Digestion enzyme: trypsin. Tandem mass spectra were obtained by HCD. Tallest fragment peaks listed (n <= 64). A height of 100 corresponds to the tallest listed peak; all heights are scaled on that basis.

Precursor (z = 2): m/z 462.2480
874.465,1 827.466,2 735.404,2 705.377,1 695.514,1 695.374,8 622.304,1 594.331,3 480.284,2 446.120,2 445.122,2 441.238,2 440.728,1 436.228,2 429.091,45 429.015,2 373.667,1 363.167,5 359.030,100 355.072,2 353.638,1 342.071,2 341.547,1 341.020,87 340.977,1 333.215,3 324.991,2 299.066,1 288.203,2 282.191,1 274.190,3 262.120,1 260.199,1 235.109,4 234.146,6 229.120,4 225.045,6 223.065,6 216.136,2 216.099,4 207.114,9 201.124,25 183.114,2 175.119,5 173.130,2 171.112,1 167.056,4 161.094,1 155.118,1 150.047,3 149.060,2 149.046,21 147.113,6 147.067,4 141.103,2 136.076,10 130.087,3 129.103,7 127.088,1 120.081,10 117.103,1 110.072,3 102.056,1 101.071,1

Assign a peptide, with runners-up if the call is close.
DLTNFVSK (0.99)

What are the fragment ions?
120.08 [imm(F)] | 129.10 [y1-H2O] | 130.09 [y1-NH3] | 147.11 [y1] | 201.12 [a2] | 216.14 [y2-H2O] | 229.12 [b2] | 234.15 [y2] | 333.22 [y3] | 480.28 [y4] | 594.33 [y5] | 695.37 [y6]